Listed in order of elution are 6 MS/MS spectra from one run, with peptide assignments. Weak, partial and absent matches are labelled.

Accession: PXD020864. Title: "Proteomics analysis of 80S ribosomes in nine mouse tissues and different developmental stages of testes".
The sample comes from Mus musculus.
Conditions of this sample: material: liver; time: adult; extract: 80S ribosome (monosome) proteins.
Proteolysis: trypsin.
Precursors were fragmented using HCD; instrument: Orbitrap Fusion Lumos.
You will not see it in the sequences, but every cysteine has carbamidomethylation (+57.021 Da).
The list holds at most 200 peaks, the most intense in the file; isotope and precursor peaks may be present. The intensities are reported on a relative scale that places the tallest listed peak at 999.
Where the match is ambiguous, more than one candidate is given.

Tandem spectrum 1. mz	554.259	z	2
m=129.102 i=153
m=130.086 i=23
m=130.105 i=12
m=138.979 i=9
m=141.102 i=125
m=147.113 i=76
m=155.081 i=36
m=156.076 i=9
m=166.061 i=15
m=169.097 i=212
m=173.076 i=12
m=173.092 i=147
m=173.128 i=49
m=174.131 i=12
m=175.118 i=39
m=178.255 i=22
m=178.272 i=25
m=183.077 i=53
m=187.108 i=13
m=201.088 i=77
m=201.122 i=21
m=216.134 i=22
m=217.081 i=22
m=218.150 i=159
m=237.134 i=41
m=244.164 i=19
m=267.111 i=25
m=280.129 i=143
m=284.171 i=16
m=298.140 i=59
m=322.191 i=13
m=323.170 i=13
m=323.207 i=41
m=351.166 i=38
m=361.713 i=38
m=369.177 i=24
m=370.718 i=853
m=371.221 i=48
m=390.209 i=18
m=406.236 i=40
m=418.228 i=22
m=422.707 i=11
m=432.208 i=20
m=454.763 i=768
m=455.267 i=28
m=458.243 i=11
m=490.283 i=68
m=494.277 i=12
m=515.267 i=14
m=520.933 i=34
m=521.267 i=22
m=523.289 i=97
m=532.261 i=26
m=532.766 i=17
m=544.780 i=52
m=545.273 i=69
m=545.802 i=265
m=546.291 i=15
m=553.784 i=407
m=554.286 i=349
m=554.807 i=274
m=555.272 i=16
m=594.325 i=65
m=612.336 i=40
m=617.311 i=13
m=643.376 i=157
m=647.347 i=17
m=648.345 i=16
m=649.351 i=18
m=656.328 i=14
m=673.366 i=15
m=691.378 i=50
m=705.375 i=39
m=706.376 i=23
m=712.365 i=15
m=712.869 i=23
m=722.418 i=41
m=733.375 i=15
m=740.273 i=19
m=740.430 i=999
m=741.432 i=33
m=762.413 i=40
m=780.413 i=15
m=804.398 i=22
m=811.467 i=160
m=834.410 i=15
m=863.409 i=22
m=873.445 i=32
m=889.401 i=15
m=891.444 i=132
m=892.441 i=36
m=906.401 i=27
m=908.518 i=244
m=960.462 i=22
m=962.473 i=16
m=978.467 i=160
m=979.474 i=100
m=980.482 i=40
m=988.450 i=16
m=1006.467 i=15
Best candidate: TDSATDTTAPK [favoured, 75%]; another sequence or form [outside chance, 25%]
Labelled peaks:
ion	m/z
y1-18	129.102
y1-17	130.086
y1-18 isotope	130.105
y1	147.113
b2	217.081
y2	244.164
y7	733.375
y8	804.398
y9-18	873.445
y9	891.444
y9 isotope	892.441
y10-18	988.450
y10	1006.467
Likely co-fragmented peptide: EAPAPPKAEAK [z=2] - b2 201.088, y2 218.150, b3 298.140, b4 369.177, y4 418.228, y6 643.376, b7 691.378, y7 740.430, b8 762.413, y8 811.467, y9 908.518

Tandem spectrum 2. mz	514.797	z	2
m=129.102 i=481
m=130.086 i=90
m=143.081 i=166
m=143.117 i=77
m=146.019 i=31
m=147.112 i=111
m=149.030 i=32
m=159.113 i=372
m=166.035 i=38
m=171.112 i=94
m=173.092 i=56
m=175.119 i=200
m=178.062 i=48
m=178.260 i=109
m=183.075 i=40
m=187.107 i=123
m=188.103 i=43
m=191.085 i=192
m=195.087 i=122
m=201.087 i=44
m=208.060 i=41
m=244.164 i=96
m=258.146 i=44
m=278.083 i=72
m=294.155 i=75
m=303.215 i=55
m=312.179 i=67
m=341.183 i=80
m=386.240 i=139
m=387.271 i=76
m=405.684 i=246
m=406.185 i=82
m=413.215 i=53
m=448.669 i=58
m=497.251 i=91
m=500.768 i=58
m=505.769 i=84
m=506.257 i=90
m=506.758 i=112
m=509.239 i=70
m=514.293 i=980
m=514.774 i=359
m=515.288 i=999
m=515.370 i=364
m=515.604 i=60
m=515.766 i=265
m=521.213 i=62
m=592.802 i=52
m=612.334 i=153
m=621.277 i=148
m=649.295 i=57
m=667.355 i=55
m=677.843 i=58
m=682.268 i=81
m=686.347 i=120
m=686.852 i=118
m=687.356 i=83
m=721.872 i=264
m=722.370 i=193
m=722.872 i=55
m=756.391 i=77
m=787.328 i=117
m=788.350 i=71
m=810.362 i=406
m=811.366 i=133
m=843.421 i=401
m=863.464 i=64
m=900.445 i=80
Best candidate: unknown

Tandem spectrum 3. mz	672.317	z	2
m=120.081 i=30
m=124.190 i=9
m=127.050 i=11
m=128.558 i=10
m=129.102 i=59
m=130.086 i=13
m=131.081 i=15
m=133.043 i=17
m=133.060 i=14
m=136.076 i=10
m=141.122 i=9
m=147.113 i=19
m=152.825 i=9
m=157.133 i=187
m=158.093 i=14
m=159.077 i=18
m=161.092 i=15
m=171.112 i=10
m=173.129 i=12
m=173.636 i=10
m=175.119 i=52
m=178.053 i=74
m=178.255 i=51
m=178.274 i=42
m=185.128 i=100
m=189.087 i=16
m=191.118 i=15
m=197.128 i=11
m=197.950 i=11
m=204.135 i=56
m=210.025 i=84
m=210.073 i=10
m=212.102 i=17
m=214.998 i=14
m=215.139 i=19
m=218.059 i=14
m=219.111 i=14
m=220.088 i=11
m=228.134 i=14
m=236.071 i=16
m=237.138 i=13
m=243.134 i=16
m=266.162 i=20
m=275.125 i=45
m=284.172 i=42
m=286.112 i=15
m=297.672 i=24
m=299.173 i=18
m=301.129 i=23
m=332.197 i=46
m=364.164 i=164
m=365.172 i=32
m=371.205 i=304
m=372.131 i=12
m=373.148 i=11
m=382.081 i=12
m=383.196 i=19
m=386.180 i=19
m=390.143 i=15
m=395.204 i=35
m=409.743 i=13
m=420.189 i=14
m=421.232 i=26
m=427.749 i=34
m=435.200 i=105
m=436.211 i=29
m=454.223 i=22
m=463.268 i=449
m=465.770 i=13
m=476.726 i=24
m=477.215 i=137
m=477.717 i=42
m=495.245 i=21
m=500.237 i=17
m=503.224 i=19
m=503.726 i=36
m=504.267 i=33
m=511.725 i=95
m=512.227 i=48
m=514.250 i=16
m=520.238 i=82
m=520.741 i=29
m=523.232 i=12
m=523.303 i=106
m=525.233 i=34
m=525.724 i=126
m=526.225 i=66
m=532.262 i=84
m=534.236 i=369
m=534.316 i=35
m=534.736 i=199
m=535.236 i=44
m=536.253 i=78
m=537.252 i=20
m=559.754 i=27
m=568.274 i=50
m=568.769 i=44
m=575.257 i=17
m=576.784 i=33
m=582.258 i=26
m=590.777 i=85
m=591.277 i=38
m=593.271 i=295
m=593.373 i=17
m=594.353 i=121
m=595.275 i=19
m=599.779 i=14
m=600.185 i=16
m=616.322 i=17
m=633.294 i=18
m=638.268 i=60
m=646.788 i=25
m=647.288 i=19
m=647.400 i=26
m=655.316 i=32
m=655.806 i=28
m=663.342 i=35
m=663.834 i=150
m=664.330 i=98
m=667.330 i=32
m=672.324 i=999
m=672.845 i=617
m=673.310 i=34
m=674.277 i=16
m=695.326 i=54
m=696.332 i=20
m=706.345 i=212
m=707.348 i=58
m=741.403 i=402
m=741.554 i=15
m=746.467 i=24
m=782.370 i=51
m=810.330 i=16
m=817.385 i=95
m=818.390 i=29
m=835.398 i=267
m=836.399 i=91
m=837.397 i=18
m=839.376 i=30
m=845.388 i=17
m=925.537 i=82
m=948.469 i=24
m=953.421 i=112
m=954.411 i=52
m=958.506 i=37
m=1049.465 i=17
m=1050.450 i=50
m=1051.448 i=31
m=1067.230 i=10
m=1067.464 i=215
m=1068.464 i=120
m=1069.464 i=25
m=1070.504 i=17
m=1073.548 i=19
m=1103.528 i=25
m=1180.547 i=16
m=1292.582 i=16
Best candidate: unidentified
A peptide near this m/z would explain some peaks: TGVHHYSGNNIELGTACGK [z=3] - y1 147.113, b2 159.077, y2 204.135, y3 364.164, b4 395.204, y4 435.200, b5 532.262, y5 536.253, y6 593.271, b6 695.326, y8 835.398, b8 839.376, b9 953.421, b10 1067.464, b11 1180.547

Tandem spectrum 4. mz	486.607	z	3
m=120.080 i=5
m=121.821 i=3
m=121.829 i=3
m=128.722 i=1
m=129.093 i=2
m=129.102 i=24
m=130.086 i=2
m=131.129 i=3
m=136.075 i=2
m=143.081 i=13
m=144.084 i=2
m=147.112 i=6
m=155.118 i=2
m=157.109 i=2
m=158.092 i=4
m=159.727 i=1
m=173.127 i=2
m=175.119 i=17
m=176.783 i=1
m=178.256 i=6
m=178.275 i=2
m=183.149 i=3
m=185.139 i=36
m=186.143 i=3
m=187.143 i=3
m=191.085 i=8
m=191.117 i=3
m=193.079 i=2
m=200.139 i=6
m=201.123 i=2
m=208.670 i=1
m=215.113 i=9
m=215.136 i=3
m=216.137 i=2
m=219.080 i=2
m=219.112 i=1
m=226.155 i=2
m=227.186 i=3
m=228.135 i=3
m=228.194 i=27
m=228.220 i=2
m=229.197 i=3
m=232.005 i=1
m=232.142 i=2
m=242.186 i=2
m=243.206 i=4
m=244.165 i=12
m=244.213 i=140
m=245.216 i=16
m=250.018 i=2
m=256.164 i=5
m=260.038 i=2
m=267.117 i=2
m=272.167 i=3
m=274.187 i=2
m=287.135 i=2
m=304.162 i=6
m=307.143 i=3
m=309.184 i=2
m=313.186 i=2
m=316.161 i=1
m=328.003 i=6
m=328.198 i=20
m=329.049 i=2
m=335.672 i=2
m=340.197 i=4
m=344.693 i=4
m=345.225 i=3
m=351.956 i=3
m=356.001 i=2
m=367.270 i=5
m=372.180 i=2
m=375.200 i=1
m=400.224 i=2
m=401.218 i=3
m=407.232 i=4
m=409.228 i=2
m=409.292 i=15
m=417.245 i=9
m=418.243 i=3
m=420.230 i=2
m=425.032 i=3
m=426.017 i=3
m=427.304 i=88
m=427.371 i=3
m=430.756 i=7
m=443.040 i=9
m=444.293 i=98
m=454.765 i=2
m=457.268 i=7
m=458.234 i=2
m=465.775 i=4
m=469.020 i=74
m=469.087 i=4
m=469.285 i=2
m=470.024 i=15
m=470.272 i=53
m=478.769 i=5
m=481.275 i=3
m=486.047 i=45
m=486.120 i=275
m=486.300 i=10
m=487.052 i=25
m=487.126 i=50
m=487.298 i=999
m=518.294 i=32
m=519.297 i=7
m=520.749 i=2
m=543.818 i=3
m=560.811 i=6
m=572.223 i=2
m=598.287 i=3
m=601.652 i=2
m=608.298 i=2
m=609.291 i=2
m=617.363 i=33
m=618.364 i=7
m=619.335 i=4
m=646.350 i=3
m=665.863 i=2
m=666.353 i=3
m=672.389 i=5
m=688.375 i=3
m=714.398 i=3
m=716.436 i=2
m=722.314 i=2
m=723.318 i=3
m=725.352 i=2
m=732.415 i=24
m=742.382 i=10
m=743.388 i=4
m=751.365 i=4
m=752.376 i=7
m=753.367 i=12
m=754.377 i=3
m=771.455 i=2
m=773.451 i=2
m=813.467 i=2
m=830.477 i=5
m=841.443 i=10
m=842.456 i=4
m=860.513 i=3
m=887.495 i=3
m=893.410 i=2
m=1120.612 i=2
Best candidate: unknown

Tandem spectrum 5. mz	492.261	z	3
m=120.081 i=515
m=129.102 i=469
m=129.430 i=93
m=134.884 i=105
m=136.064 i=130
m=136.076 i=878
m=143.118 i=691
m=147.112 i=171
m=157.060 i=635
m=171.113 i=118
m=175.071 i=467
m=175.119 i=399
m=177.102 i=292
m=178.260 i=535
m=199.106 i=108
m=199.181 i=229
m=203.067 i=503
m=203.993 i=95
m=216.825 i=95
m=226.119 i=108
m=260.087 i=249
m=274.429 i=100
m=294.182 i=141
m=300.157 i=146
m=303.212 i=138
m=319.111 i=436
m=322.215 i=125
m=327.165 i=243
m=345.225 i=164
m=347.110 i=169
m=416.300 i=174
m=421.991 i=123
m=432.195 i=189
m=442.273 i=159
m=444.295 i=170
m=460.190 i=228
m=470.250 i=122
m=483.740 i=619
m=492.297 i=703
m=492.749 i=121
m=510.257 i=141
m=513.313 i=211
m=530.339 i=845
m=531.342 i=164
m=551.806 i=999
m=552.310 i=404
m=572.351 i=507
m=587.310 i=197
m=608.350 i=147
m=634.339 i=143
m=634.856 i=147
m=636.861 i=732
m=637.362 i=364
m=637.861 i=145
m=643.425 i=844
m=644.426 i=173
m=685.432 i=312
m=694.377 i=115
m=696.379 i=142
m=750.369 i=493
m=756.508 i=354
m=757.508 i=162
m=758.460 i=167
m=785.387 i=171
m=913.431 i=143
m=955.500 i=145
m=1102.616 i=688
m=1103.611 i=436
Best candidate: DSGLRAIENLMQK [outside chance, 35%]; another sequence or form [favoured, 65%]
Labelled peaks:
ion	m/z
y1-18	129.102
y1	147.112
a2	175.071
b2	203.067
b3	260.087
y9^2+	551.806
y9^2+ isotope	552.310
y10^2+	608.350
y11^2+	636.861
y11^2+ isotope	637.362
y11^2+ 2nd isotope	637.861
y9	1102.616
y9 isotope	1103.611

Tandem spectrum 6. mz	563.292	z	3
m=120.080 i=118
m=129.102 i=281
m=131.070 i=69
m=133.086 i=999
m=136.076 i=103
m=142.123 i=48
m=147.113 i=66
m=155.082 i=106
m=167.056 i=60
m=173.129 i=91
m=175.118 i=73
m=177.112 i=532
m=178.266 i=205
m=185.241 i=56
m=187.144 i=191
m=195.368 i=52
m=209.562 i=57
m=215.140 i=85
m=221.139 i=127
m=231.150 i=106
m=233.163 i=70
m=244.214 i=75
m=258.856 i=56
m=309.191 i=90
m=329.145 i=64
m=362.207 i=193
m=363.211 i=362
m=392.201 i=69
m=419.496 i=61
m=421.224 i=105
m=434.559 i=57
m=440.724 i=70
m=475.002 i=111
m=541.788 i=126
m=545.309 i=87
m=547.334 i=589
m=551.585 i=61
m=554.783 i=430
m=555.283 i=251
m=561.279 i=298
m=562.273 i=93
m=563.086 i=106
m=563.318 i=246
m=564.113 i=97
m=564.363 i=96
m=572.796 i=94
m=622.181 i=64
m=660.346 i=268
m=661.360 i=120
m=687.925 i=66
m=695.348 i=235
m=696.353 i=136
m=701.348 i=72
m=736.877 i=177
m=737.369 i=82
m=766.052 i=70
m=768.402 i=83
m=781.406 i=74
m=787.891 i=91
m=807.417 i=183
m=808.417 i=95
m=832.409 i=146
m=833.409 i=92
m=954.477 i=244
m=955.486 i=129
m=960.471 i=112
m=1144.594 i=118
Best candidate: not identified